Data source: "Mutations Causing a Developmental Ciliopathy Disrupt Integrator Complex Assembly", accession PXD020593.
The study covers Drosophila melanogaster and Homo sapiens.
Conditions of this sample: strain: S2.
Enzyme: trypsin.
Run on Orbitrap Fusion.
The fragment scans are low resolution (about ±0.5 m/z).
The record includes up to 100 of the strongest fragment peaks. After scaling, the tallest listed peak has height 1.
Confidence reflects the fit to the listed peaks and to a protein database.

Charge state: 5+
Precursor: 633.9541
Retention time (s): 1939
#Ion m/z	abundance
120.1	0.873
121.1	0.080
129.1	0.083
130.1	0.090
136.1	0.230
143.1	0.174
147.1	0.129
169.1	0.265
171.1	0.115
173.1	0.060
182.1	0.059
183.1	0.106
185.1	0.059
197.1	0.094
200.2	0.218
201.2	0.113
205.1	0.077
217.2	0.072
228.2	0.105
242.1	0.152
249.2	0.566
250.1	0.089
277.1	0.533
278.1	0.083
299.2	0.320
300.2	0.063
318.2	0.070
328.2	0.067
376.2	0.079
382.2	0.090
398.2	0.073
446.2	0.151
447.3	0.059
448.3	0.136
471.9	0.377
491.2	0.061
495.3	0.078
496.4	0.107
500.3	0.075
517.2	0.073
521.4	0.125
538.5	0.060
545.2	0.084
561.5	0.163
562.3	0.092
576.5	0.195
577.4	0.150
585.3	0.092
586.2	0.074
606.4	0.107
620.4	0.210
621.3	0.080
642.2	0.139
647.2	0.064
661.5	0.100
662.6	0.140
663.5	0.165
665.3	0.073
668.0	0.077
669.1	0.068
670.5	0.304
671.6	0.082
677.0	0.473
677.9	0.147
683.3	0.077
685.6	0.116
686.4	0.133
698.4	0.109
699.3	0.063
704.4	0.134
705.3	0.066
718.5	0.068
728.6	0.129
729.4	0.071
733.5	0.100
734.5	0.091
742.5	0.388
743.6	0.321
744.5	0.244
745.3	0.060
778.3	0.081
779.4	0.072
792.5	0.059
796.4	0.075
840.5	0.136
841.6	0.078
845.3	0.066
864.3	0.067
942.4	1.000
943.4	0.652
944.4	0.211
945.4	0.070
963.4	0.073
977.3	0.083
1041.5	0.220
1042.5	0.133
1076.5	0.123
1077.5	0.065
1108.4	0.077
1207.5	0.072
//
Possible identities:
1. LYVDKKYETVIMPVFGIQVPFHISTIK (0.99)
Calculated monoisotopic mass: 3164.7348 Da
Matched intensity: 45%
Precursor neutral mass: 3164.734 Da
Labelled peaks:
- 120.1: F immonium
- 129.1: y1-H2O
- 136.1: Y immonium
- 147.1: y1
- 242.1: y2-H2O
- 249.2: a2
- 277.1: b2
- 376.2: b3
- 448.3: y4
- 471.9: y8++
- 491.2: b4
- 496.4: y13+++
- 521.4: y9++
- 561.5: y5
- 585.3: y10++
- 620.4: b10++
- 670.5: y12++
- 677.0: b11++
- 698.4: y6
- 699.3: y6 iso1
- 742.5: b12++
- 840.5: b14++
- 845.3: y7
- 942.4: y8 or b16++
- 1041.5: y9
- 1042.5: y9 iso1